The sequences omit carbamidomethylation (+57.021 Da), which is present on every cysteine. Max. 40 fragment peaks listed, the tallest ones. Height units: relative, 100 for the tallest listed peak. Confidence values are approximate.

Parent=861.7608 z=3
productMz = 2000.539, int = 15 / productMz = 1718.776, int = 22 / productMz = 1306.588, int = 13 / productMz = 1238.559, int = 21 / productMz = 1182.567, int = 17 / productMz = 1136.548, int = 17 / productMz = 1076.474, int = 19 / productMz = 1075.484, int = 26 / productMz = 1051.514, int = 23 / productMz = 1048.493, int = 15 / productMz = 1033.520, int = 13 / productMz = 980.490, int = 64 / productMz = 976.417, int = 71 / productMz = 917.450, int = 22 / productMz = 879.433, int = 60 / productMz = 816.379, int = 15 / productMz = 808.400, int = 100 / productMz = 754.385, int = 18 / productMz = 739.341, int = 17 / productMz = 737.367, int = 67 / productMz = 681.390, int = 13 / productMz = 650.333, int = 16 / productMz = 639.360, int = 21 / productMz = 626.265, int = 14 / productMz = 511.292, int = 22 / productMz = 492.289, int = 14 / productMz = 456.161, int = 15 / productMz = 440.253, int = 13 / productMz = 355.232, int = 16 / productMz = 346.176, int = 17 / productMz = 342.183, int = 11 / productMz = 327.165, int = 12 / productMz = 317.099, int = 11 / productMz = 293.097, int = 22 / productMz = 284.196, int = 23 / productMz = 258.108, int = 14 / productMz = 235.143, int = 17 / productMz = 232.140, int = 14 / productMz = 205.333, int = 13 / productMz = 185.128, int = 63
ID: ALVAPASALAPGGNSGNSMYDFFLGR (very likely, 90%)
Modifications: none
Elemental formula: C115H175N31O35S
Explained intensity: 33%
Bonds covered: 11 of 25
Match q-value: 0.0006
Order not fixed by the main ion series: A1-L2, P5-A8, L9-S15, G16-S18, F23-L24, G25-R26
Peak assignments:
185.128,b2
232.140,y2
284.196,b3
327.165,internal-APAS
355.232,b4
440.253,internal-PASAL
492.289,y4
639.360,y5
681.390,b8
737.367,y6-NH3
754.385,y6
917.450,y7
1048.493,y8
1306.588,y11

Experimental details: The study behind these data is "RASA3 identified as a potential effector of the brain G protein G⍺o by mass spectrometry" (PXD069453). The sample was sourced from Mus musculus. Experimental condition: material: whole brain lysate immunoprecipitate; treatment: anti-Gαo IP, GTPγS; dose: 100 µM nucleotide; extract: gel plug in-gel tryptic digest. Digested with trypsin. The measurements used Q Exactive Plus as the mass spectrometer and HCD for fragmentation.